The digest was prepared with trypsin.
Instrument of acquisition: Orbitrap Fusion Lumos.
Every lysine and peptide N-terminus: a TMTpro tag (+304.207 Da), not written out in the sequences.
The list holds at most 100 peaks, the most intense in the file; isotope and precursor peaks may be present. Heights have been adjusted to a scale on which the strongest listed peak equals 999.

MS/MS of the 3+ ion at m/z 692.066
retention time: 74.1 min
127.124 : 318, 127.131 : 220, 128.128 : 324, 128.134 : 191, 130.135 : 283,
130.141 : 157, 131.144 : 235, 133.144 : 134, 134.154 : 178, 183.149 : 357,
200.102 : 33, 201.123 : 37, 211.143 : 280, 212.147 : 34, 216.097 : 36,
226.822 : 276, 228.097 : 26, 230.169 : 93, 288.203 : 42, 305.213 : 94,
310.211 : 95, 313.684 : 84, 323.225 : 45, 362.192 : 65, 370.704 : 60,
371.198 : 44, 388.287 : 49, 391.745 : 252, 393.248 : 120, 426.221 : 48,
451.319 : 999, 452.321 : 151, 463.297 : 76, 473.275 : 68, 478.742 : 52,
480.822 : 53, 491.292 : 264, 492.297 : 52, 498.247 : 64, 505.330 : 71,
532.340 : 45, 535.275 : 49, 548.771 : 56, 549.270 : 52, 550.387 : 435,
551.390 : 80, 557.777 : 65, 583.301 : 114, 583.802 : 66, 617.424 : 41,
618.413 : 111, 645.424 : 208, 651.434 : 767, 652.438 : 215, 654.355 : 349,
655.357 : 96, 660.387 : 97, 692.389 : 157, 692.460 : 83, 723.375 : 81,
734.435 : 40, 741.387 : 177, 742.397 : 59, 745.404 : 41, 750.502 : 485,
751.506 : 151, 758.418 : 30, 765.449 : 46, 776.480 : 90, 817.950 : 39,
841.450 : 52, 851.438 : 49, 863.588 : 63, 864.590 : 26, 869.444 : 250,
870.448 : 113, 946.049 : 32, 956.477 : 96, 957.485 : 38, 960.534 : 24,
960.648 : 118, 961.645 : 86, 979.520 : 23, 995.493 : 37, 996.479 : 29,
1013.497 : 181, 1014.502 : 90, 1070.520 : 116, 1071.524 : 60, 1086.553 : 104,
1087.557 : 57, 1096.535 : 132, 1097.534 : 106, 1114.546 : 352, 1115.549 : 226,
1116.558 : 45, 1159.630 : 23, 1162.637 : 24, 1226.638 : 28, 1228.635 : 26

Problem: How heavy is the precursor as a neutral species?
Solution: Evaluating 3 × (m/z − 1.00728) gives 2073.176 Da.

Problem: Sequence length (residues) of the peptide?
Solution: Its length is 13 residues.

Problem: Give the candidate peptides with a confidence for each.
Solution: WYSQSGTPIVTVK - 99%

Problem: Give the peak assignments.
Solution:
127.124  tag reporter
127.131  tag reporter
128.128  tag reporter
128.134  tag reporter
130.135  tag reporter
130.141  tag reporter
131.144  tag reporter
133.144  tag reporter
134.154  tag reporter
183.149  internal PI-CO
201.123  internal VT
211.143  internal PI
212.147  internal PI 13C
216.097  internal SQ
305.213  tag ion
310.211  internal PIV
451.319  y1
452.321  y1 13C
463.297  a1
480.822  y6²⁺
491.292  b1
492.297  b1 13C
550.387  y2
551.390  y2 13C
651.434  y3
652.438  y3 13C
654.355  b2
655.357  b2 13C
723.375  b3-H2O
741.387  b3
742.397  b3 13C
750.502  y4
751.506  y4 13C
841.450  a4
851.438  b4-H2O
863.588  y5
864.590  y5 13C
869.444  b4
870.448  b4 13C
956.477  b5
957.485  b5 13C
995.493  b6-H2O
996.479  b6-NH3
1013.497  b6
1014.502  b6 13C
1086.553  a7
1087.557  a7 13C
1096.535  b7-H2O
1097.534  b7-H2O 13C
1114.546  b7
1115.549  b7 13C
1116.558  b7 13C2